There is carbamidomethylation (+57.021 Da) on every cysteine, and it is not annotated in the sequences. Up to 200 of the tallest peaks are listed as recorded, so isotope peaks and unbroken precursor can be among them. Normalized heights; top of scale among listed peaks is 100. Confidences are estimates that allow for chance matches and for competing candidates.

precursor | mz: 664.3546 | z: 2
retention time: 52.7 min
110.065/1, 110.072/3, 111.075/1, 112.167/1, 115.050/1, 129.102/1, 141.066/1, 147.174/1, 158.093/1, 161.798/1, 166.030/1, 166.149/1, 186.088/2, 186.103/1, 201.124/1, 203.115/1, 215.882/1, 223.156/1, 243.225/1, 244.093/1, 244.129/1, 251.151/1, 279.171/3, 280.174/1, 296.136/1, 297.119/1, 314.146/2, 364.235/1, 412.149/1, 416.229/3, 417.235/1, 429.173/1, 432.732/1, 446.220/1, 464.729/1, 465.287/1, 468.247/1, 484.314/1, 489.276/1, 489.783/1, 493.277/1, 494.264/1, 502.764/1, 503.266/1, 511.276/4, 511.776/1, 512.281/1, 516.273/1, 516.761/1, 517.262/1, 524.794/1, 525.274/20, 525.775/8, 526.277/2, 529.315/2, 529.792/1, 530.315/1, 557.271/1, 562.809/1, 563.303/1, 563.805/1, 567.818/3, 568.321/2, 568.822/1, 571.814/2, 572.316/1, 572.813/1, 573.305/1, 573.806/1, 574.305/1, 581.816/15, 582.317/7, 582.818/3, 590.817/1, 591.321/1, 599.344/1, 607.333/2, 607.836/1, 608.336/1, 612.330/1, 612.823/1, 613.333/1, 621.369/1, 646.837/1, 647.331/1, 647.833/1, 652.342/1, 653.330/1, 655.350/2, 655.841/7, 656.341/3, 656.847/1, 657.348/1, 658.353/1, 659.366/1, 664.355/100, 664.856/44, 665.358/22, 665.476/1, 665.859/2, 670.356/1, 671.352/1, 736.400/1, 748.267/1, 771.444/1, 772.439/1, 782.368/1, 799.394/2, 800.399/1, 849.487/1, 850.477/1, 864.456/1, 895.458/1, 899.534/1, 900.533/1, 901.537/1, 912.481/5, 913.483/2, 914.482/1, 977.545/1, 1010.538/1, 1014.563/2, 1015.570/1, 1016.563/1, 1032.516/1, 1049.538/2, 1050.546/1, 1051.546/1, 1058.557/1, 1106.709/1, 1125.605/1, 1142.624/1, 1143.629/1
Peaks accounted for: 110.072 [immonium H], 111.075 [immonium H 13C], 158.093 [a2], 186.088 [b2], 223.156 [internal LH-CO], 244.093 [internal QD], 244.129 [internal DK], 251.151 [internal LH], 279.171 [y2], 280.174 [y2 13C], 296.136 [b3-H2O], 297.119 [b3-NH3], 314.146 [b3], 364.235 [internal LHL], 412.149 [b4-NH3], 416.229 [y3], 417.235 [y3 13C], 429.173 [b4], 484.314 [internal KLEL], 493.277 [internal LELH], 516.273 [b9-H2O++], 516.761 [b9-NH3++], 517.262 [b9-NH3++ 13C], 525.274 [b9++], 525.775 [b9++ 13C], 526.277 [b9++ 13C2], 529.315 [y4], 530.315 [y4 13C], 557.271 [b5], 562.809 [y9-H2O++], 563.303 [y9-NH3++], 563.805 [y9-NH3++ 13C], 571.814 [y9++], 572.316 [y9++ 13C], 572.813 [y9++ 13C2], 573.305 [b10-NH3++], 573.806 [b10-NH3++ 13C], 574.305 [b10-NH3++ 13C2], 581.816 [b10++], 582.317 [b10++ 13C], 582.818 [b10++ 13C2], 607.333 [y10++], 607.836 [y10++ 13C], 608.336 [y10++ 13C2], 652.342 [b6-H2O], 653.330 [b6-NH3], 655.350 [p-H2O++], 655.841 [p-NH3++], 656.341 [p-NH3++ 13C], 656.847 [p-NH3++ 13C2], 657.348 [p-NH3++ 13C3], 658.353 [y5], 664.355 [p++], 664.856 [p++ 13C], 665.358 [p++ 13C2], 665.859 [p++ 13C3], 670.356 [b6], 771.444 [y6], 782.368 [b7-NH3], 799.394 [b7], 800.399 [b7 13C], 895.458 [b8-NH3], 899.534 [y7], 900.533 [y7 13C], 901.537 [y7 13C2], 912.481 [b8], 913.483 [b8 13C], 914.482 [b8 13C2], 1014.563 [y8], 1015.570 [y8 13C], 1032.516 [b9-NH3], 1049.538 [b9], 1050.546 [b9 13C], 1051.546 [b9 13C2], 1125.605 [y9-NH3], 1142.624 [y9], 1143.629 [y9 13C]
Possible sequences:
1. NAQDKLELHLF | weak
2. NAQDKIELHLF | weak
The sequence fits with Ile and with Leu.

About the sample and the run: The analysed material came from Homo sapiens. Spectra were acquired by HCD fragmentation.